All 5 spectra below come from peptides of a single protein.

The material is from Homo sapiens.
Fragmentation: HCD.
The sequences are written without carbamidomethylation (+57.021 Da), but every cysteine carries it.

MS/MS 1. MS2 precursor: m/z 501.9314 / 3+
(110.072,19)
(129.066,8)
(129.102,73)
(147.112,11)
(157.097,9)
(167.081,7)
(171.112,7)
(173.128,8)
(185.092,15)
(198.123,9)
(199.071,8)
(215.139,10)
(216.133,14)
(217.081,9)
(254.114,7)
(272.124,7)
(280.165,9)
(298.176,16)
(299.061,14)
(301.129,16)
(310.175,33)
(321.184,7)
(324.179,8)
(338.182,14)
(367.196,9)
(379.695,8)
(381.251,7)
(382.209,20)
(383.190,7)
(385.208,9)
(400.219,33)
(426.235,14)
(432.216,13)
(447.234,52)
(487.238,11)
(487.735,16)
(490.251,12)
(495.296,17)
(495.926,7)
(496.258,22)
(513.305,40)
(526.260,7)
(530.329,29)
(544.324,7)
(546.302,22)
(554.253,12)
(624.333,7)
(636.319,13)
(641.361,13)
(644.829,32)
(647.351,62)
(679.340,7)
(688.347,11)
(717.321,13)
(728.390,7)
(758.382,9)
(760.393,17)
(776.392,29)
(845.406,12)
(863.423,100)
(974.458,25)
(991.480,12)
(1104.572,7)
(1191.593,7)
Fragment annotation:
  110.072 immonium H
  129.102 y1-18
  147.112 y1
  157.097 b3^2+
  167.081 int. SP-18
  185.092 int. SP
  198.123 b2-18
  199.071 int. SE-18
  216.133 b2
  217.081 int. SE
  254.114 int. SPS-18
  272.124 int. SPS
  280.165 int. PSL-18
  298.176 int. PSL
  301.129 int. HY
  310.175 y2
  321.184 b6^2+
  324.179 y5^2+
  338.182 int. TVH
  379.695 y6-18^2+
  382.209 b4-18
  383.190 b4-17
  385.208 int. SPSL
  400.219 b4
  426.235 int. PSLQ
  432.216 y7^2+
  447.234 y3
  487.238 y8-18^2+
  487.735 y8-17^2+
  495.296 b5-18
  495.926 precursor-18^3+
  496.258 precursor-17^3+
  513.305 b5
  546.302 y4
  624.333 b6-17
  636.319 y11-17^2+
  641.361 b6
  644.829 y11^2+
  647.351 y5
  679.340 b12^2+
  688.347 y12^2+
  728.390 b7
  758.382 y6-18
  776.392 y6
  845.406 y7-18
  863.423 y7
  974.458 y8-17
  991.480 y8
  1104.572 y9
  1191.593 y10
Proposed peptides:
1. KSPSLQSETVHYK: near certain

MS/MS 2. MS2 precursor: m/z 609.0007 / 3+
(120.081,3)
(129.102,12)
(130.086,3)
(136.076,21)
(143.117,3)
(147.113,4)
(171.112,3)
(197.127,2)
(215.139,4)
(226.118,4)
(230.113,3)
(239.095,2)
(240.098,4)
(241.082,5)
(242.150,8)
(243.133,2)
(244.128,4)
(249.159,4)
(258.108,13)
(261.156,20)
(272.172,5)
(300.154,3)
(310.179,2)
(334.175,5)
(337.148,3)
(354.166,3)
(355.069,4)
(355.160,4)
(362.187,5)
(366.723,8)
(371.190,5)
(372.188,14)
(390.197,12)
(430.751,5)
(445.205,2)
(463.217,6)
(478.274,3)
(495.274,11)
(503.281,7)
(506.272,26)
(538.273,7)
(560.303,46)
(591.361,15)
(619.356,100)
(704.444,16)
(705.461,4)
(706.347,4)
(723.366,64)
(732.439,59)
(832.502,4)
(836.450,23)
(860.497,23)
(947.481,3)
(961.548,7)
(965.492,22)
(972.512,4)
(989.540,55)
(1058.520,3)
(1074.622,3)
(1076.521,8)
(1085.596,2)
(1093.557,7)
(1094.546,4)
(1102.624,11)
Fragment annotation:
  120.081 b2-17^2+
  129.102 y1-18
  130.086 y1-17
  136.076 immonium Y
  143.117 int. GI-28
  147.113 y1
  171.112 int. GI
  215.139 int. EI-28
  230.113 int. QE-28
  240.098 int. QE-18
  242.150 int. LQ
  243.133 int. EI
  244.128 y2-17
  258.108 int. QE
  261.156 y2
  300.154 int. GIE
  310.179 b5^2+
  334.175 int. IYG
  362.187 y6^2+
  366.723 b6^2+
  371.190 int. LQE
  372.188 y3-18
  390.197 y3
  430.751 b7^2+
  463.217 int. EIYG
  478.274 a4
  495.274 b8^2+
  503.281 y4
  506.272 b4
  538.273 y9-18^2+
  560.303 y5
  591.361 a5
  619.356 b5
  704.444 a6
  706.347 y6-17
  723.366 y6
  732.439 b6
  832.502 a7
  836.450 y7
  860.497 b7
  947.481 y8-18
  961.548 a8
  965.492 y8
  972.512 b8-17
  989.540 b8
  1076.521 y9-17
  1085.596 b9-17
  1093.557 y9
  1102.624 b9
Proposed peptides:
1. RVSYLLQEIYGIENK: near certain

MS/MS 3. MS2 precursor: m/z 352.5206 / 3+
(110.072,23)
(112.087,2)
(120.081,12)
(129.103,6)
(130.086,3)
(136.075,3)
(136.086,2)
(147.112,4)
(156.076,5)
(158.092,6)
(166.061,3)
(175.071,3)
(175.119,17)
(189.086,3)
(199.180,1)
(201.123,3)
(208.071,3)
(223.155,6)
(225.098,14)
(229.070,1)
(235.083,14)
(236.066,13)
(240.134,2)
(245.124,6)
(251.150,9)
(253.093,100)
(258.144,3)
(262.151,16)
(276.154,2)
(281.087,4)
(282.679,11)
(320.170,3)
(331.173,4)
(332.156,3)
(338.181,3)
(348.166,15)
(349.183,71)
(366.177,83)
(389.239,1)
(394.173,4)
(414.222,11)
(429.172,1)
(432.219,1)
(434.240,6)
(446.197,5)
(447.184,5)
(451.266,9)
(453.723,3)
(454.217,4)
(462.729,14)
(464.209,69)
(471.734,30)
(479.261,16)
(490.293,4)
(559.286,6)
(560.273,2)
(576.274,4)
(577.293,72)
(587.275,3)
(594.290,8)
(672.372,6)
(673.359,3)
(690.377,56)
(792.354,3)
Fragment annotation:
  110.072 immonium H
  112.087 immonium R-17
  158.092 y1-17
  175.071 int. SS
  175.119 y1
  201.123 a2
  223.155 int. HI-28
  225.098 int. DH-28
  240.134 b4^2+
  245.124 y2-17
  251.150 int. HI
  253.093 int. DH
  262.151 y2
  331.173 y3-18
  332.156 y3-17
  338.181 a3
  348.166 b3-18
  349.183 y3
  366.177 b3
  414.222 y7^2+
  432.219 b8-18^2+
  446.197 y4-18
  447.184 y4-17
  451.266 a4
  462.729 y8-18^2+
  464.209 y4
  471.734 y8^2+
  479.261 b4
  559.286 y5-18
  577.293 y5
  672.372 y6-18
  690.377 y6
Proposed peptides:
1. IDHILDSSR: near certain

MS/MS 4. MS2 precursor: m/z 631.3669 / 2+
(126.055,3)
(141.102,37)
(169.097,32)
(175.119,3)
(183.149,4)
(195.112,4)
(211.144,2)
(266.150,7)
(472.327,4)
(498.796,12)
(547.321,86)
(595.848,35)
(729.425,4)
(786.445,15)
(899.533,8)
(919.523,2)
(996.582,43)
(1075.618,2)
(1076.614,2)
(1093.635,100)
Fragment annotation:
  141.102 a2
  169.097 b2
  175.119 y1
  183.149 int. PL-28
  195.112 int. PP
  211.144 int. PL
  266.150 b3
  472.327 y4
  498.796 y10^2+
  547.321 y11^2+
  595.848 y12^2+
  729.425 y7
  786.445 y8
  899.533 y9
  996.582 y10
  1075.618 y11-18
  1076.614 y11-17
  1093.635 y11
Proposed peptides:
1. APPPLGGAELALR: near certain

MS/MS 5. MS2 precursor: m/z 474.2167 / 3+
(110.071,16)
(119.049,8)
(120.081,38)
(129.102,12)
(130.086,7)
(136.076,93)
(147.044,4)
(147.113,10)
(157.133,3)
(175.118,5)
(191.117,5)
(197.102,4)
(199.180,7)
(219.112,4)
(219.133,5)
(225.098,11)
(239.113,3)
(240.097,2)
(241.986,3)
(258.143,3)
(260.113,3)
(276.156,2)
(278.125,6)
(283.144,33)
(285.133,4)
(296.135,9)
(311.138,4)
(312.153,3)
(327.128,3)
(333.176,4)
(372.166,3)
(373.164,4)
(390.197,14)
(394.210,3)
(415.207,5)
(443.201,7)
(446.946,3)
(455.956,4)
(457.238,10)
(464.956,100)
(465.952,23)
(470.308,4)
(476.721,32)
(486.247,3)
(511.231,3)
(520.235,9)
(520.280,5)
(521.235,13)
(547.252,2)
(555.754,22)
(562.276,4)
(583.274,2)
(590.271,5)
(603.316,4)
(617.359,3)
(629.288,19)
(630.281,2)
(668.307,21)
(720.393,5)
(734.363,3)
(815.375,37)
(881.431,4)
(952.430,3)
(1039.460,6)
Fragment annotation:
  110.071 immonium H
  120.081 immonium F
  129.102 y1-18
  130.086 y1-17
  136.076 immonium Y
  147.113 y1
  191.117 int. FA-28
  197.102 int. SH-28
  219.112 int. FA
  225.098 int. SH
  258.143 y2-18
  276.156 y2
  278.125 int. ASH-18
  283.144 a2
  285.133 int. HF
  296.135 int. ASH
  311.138 b2
  333.176 y3
  372.166 int. SHF
  390.197 y4
  443.201 int. FASH
  476.721 y8^2+
  511.231 y9-18^2+
  520.235 y9^2+
  521.235 y5
  555.754 y10^2+
  629.288 y11^2+
  668.307 y6
  815.375 y7
  952.430 y8
  1039.460 y9
Proposed peptides:
1. YFASHFFMGGEK: near certain

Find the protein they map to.
E3 ubiquitin-protein ligase MGRN1 (MGRN1, O60291).

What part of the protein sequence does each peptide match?
YFASHFFMGGEK (32-43), KSPSLQSETVHYK (152-164), RVSYLLQEIYGIENK (245-259), IDHILDSSR (433-441), APPPLGGAELALR (476-488).

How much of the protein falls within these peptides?
11%, that is 62 of 552 residues.